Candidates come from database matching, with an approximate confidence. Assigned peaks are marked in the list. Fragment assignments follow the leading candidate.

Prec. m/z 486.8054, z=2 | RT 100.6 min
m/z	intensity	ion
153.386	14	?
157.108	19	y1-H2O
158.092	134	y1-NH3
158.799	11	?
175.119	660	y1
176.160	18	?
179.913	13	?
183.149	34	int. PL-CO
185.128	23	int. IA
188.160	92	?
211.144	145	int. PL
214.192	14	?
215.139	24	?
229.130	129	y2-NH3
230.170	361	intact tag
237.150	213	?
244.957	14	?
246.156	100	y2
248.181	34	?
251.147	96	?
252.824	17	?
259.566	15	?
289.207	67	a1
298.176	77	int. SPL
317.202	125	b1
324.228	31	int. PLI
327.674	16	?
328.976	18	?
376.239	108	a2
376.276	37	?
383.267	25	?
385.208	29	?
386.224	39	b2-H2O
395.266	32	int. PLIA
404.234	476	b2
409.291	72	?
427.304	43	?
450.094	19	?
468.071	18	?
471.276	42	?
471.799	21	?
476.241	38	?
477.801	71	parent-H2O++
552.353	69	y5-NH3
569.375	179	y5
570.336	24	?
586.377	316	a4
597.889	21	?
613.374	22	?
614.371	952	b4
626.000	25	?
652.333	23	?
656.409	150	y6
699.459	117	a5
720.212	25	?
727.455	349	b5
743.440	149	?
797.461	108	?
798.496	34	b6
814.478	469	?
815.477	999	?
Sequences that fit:
  [TMT6plex]-SSPLIAR - moderate, 80%
  [TMT6plex]-SSPILAR - very low, 10%

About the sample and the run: In terms of species, the sample is from Homo sapiens. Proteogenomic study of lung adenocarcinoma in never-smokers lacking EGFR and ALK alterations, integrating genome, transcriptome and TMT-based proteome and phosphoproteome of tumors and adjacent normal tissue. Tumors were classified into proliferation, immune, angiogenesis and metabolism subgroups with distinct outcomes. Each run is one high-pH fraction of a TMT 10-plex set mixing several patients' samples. The sample: material: lung tissue; clinical group: never-smoker lung adenocarcinoma without EGFR or ALK alteration; extract: tryptic peptides, high-pH reversed-phase fraction, global proteome; fraction: 23. The digest was prepared with trypsin. Acquired on Q Exactive with HCD.